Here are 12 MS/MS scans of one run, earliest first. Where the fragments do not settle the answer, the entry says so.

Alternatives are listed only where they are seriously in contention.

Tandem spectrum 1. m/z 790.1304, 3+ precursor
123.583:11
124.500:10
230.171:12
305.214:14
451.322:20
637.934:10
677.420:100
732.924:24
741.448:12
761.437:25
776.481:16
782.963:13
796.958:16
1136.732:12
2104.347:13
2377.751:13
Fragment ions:
- 451.322: y1 +K[TMTpro]
- 677.420: y3 +PE
- 776.481: y4 +V
- 732.924: b8++
- 761.437: b9++ +G
- 796.958: b10++ +A
- 305.214: intact tag
Peptide call: [TMTpro]-AK[TMTpro]GVEQQDGAVPEK[TMTpro] (confidence 0.90)
Share of listed intensity explained: 67%
Bond coverage: 5 of 13
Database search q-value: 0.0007

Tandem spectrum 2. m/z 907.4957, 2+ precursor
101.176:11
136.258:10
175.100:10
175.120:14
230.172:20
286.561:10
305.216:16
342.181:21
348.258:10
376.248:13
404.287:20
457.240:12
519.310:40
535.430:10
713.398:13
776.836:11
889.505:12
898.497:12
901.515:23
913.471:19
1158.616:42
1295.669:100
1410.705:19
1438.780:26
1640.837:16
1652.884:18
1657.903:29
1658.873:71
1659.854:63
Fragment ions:
- 175.120: y1 +R
- 901.515: y8
- 1158.616: y11 +GAE
- 1295.669: y12 +H
- 1410.705: y13 +D
- 404.287: b1 +[TMTpro]-V
- 519.310: b2 +D
- 713.398: b4 +HG
- 913.471: b6 +AE
- 342.181: y3-NH3
- 1438.780: b11-NH3
- 898.497: parent-H2O++
- 305.216: intact tag
Peptide call: [TMTpro]-VDHGAEIITQSPSR (confidence 0.90)
Share of listed intensity explained: 53%
Bond coverage: 6 of 13
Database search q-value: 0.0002

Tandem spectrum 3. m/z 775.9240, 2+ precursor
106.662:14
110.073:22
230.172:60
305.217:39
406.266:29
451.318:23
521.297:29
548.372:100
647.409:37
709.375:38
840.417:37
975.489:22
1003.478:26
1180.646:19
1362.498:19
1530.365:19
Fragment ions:
- 451.318: y1 +K[TMTpro]
- 548.372: y2 +P
- 406.266: b1 +[TMTpro]-T
- 521.297: b2 +D
- 709.375: b4 +TS
- 840.417: b5 +M
- 1003.478: b6 +Y
- 975.489: a6
- 305.217: intact tag
Peptide call: [TMTpro]-TDTSMYPK[TMTpro] (confidence 0.99)
Share of listed intensity explained: 64%
Bond coverage: 6 of 7
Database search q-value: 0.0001

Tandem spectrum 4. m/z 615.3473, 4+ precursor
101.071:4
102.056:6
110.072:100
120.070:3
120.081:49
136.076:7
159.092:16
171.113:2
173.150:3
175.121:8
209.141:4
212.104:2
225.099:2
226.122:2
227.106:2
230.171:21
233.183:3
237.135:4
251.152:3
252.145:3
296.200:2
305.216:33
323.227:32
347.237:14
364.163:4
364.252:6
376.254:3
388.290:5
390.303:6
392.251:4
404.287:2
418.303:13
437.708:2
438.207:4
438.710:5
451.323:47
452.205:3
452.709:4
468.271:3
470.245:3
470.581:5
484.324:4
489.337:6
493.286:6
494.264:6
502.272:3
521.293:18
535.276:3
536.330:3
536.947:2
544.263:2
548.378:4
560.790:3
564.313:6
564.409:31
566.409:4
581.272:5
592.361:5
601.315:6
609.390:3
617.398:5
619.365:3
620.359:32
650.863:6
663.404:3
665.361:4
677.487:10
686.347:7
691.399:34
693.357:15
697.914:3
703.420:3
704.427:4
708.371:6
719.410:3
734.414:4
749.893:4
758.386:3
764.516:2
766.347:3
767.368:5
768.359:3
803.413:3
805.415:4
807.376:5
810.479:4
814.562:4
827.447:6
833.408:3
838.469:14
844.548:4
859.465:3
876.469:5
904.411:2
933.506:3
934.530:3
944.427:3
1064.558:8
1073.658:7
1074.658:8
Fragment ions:
- 451.323: y1 +K[TMTpro]
- 564.409: y2 +I
- 677.487: y3 +L
- 814.562: y4 +H
- 697.914: y9++
- 392.251: b1 +[TMTpro]-S
- 521.293: b2 +E
- 620.359: b3 +V
- 691.399: b4 +A
- 838.469: b5 +F
- 1064.558: b7 +PE
- 601.315: b8++ +H
- 708.371: b10++ +VD
- 749.893: b11-H2O++
- 364.252: a1
- 592.361: a3
- 663.404: a4
- 171.113: int(VA)
- 209.141: int(HV-CO)
- 227.106: int(PE)
- 237.135: int(HV)
- 251.152: int(HL)
- 364.163: int(PEH)
- 101.071: Imm-Q
- 102.056: Imm-E
- 110.072: Imm-H
- 120.081: Imm-F
- 305.216: intact tag
Peptide call: [TMTpro]-SEVAFPEHVDTQHLIK[TMTpro] (confidence 0.99)
Share of listed intensity explained: 54%
Bond coverage: 12 of 15
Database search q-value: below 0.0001

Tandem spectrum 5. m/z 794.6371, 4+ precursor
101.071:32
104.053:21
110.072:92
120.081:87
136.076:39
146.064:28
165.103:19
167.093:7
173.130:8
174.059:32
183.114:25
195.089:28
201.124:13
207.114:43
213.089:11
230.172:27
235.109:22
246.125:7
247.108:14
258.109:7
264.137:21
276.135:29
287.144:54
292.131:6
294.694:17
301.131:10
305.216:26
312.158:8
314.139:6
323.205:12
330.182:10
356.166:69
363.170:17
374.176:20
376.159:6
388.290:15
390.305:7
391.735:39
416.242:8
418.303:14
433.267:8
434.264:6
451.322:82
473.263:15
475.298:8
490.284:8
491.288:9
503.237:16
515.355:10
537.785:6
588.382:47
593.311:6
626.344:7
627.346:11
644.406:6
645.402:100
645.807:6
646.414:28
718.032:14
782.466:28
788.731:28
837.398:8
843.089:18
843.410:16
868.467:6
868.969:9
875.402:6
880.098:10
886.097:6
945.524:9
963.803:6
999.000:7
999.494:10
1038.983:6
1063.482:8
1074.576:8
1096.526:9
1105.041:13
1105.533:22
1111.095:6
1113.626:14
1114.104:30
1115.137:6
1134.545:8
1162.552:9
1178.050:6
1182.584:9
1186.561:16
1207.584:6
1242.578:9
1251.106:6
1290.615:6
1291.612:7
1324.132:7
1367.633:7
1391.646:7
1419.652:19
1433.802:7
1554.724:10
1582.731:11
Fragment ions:
- 451.322: y1 +K[TMTpro]
- 588.382: y2 +H
- 294.694: y2++
- 645.402: y3 +G
- 323.205: y3++
- 782.466: y4 +H
- 391.735: y4++
- 945.524: y5 +Y
- 473.263: y5++
- 1074.576: y6 +E
- 537.785: y6++
- 718.032: y15+++
- 1182.584: y17++ +PD
- 788.731: y17+++
- 843.089: y18+++ +Y
- 963.803: y21+++ +SFQ
- 174.059: b1 +[Acetyl]-M
- 287.144: b2 +L
- 374.176: b3 +S
- 593.311: y7-NH3++
- 356.166: b3-H2O
- 503.237: b4-H2O
- 146.064: a1
- 167.093: int(HG-CO)
- 173.130: int(LS-CO)
- 183.114: int(LS-H2O)
- 195.089: int(HG)
- 201.124: int(LS)
- 207.114: int(SF-CO)
- 213.089: int(PD)
- 235.109: int(SF)
- 258.109: int(QE)
- 264.137: int(QY-CO)
- 276.135: int(FQ)
- 292.131: int(QY)
- 301.131: int(YH)
- 312.158: int(PDV)
- 363.170: int(SFQ)
- 101.071: Imm-Q
- 104.053: Imm-M
- 110.072: Imm-H
- 120.081: Imm-F
- 136.076: Imm-Y
- 305.216: intact tag
Peptide call: [Acetyl]-MLSFQYPDVYRDETSVQEYHGHK[TMTpro] (confidence 0.99)
Share of listed intensity explained: 68%
Bond coverage: 12 of 22
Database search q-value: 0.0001

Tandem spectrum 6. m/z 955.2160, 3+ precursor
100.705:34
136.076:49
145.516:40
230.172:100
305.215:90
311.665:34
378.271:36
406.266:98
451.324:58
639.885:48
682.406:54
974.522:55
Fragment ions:
- 451.324: y1 +K[TMTpro]
- 682.406: y4 +SSG
- 974.522: y6 +YE
- 406.266: b1 +[TMTpro]-T
- 639.885: b6++
- 378.271: a1
- 136.076: Imm-Y
- 305.215: intact tag
Peptide call: [TMTpro]-TPLDK[TMTpro]DLINTGIYESSGK[TMTpro] (confidence 0.90)
Share of listed intensity explained: 70%
Bond coverage: 5 of 17
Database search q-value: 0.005

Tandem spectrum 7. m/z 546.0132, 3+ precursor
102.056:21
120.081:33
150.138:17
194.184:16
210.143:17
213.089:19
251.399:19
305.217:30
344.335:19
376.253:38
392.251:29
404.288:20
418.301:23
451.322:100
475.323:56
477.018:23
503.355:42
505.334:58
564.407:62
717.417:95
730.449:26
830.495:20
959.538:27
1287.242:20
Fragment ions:
- 451.322: y1 +K[TMTpro]
- 564.407: y2 +L
- 392.251: b1 +[TMTpro]-S
- 505.334: b2 +L
- 717.417: b4 +PD
- 830.495: b5 +L
- 959.538: b6 +E
- 213.089: int(PD)
- 102.056: Imm-E
- 305.217: intact tag
Peptide call: [TMTpro]-SLPDLEILK[TMTpro] (confidence 0.99)
Share of listed intensity explained: 56%
Bond coverage: 7 of 8
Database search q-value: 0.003

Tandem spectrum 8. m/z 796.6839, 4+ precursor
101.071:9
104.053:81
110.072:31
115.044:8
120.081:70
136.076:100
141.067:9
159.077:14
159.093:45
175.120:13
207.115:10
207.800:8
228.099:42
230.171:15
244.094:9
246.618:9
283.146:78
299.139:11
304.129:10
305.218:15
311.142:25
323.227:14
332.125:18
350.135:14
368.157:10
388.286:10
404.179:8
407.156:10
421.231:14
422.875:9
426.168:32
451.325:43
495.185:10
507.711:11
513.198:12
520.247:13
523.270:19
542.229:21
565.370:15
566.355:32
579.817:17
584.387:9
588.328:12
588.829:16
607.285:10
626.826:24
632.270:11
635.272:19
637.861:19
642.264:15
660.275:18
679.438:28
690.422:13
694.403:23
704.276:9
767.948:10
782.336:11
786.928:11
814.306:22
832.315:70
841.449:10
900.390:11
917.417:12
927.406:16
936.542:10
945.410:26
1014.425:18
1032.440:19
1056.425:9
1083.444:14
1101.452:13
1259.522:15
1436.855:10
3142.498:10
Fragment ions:
- 451.325: y1 +K[TMTpro]
- 566.355: y2 +D
- 679.438: y3 +L
- 936.542: y5 +AW
- 588.328: b7++
- 637.861: b8++ +V
- 694.403: b9++ +L
- 767.948: b10++ +F
- 523.270: b6-NH3++
- 579.817: b7-NH3++
- 101.071: Imm-Q
- 110.072: Imm-H
- 120.081: Imm-F
- 136.076: Imm-Y
- 159.093: Imm-W
- 305.218: intact tag
- 588.829: b7++ 13C
Peptide call: [TMTpro]-QHLSEYLVLFQENQDVAWLDK[TMTpro] (confidence 0.90)
Share of listed intensity explained: 33%
Bond coverage: 8 of 20
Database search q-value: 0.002

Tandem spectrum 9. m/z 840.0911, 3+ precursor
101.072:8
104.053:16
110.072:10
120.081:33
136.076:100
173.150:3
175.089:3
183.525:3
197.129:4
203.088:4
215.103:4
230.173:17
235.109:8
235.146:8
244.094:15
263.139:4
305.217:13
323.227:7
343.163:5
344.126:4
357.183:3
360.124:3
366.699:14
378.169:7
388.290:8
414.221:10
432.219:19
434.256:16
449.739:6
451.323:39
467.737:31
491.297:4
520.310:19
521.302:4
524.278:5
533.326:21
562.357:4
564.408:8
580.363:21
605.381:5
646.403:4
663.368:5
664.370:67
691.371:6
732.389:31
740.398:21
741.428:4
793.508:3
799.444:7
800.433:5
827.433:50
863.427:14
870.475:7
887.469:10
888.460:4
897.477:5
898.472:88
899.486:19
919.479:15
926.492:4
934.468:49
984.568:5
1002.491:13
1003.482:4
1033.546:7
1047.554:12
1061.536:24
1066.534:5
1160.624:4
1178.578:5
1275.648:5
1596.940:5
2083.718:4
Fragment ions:
- 451.323: y1 +K[TMTpro]
- 580.363: y2 +E
- 740.398: y3 +C[Carbamidomethyl]
- 887.469: y4 +F
- 1002.491: y5 +D
- 434.256: b1 +[TMTpro]-E
- 533.326: b2 +V
- 664.370: b3 +M
- 827.433: b4 +Y
- 898.472: b5 +A
- 1061.536: b6 +Y
- 1275.648: b8 +VD
- 562.357: y2-H2O
- 799.444: a4
- 870.475: a5
- 1033.546: a6
- 215.103: int(VD)
- 235.109: int(YA)
- 235.146: int(YV-CO)
- 244.094: int(DQ)
- 263.139: int(YV)
- 343.163: int(VDQ)
- 378.169: int(YVD)
- 101.072: Imm-Q
- 104.053: Imm-M
- 120.081: Imm-F
- 136.076: Imm-Y
- 305.217: intact tag
Peptide call: [TMTpro]-EVMYAYVDQLDFC[Carbamidomethyl]EK[TMTpro] (confidence 0.99)
Share of listed intensity explained: 61%
Bond coverage: 12 of 14
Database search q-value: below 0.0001

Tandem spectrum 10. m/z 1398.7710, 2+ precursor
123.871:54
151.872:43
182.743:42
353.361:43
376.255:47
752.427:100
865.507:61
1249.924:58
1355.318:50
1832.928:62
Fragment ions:
- 1832.928: y11
- 865.507: b5
Peptide call: [TMTpro]-GIQVYVWVLNEEYEYK[TMTpro]R (confidence 0.60)

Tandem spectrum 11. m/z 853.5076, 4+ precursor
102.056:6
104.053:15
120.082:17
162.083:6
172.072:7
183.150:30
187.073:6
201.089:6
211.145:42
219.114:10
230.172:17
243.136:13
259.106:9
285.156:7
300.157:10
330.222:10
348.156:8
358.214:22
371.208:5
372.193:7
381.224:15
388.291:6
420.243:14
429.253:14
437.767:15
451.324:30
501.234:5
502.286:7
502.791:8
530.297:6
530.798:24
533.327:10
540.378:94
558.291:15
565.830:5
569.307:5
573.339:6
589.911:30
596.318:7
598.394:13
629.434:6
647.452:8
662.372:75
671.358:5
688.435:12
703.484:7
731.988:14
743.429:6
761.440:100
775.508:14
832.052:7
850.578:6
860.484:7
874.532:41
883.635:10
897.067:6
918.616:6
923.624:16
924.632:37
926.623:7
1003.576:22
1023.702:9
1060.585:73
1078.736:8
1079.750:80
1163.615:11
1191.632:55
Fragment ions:
- 451.324: y1 +K[TMTpro]
- 883.635: y2 +K[TMTpro]
- 1079.750: y4 +PV
- 540.378: y4++
- 589.911: y5++ +V
- 703.484: y7++ +NL
- 731.988: y8++ +G
- 775.508: y9++ +S
- 832.052: y10++ +L
- 420.243: b1 +[TMTpro]-D
- 533.327: b2 +I
- 662.372: b3 +E
- 761.440: b4 +V
- 874.532: b5 +L
- 1003.576: b6 +E
- 1060.585: b7 +G
- 1191.632: b8 +M
- 743.429: b4-H2O
- 172.072: int(GN)
- 183.150: int(PL-CO)
- 187.073: int(EG)
- 201.089: int(AE)
- 211.145: int(PL)
- 219.114: int(FA)
- 243.136: int(IE)
- 259.106: int(SGN)
- 285.156: int(GNL)
- 300.157: int(LEG)
- 348.156: int(FAE)
- 358.214: int(PLF)
- 372.193: int(LSGN)
- 429.253: int(PLFA)
- 629.434: int(PVK[TMTpro])
- 102.056: Imm-E
- 104.053: Imm-M
- 120.082: Imm-F
Peptide call: [TMTpro]-DIEVLEGMPLFAELSGNLVPVK[TMTpro]K[TMTpro] (confidence 0.99)
Share of listed intensity explained: 75%
Bond coverage: 16 of 22
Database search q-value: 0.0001

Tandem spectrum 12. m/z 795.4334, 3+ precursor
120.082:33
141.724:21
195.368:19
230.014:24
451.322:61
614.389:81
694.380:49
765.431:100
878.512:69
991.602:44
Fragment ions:
- 451.322: y1 +K[TMTpro]
- 614.389: y2 +Y
- 694.380: b3 +[TMTpro]-NFQ
- 765.431: b4 +A
- 878.512: b5 +I
- 991.602: b6 +L
- 120.082: Imm-F
Peptide call: [TMTpro]-NFQAILC[Carbamidomethyl]EFETLYK[TMTpro] (confidence 0.90)
Share of listed intensity explained: 87%
Bond coverage: 6 of 13
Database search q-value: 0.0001

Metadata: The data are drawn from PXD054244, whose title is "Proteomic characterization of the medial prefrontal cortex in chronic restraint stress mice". Biological source: Mus musculus. The sample: material: medial prefrontal cortex. Digestion protease: trypsin. Spectrometer: Orbitrap Fusion Lumos.